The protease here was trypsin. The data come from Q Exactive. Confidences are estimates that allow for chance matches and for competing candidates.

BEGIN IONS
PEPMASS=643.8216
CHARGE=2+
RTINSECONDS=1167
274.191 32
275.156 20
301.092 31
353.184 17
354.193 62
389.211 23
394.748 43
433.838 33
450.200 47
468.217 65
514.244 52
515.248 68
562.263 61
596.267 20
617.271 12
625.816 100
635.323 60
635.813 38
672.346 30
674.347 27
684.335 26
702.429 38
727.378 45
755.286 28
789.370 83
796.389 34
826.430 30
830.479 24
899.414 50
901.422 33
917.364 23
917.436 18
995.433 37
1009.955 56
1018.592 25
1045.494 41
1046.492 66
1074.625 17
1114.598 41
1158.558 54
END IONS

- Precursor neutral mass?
  Result 1285.629 Da; calc: (m/z − 1.00728) × 2.

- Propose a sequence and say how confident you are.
  QLQQDLGDDVR (0.99)

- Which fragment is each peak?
  y2	274.191
b3-NH3	353.184
y3	389.211
y9-H2O^2+	514.244
b5-NH3	596.267
y6	674.347
y7	789.370
y8-H2O	899.414
y8	917.436
b9-H2O	995.433
y9	1045.494
y10	1158.558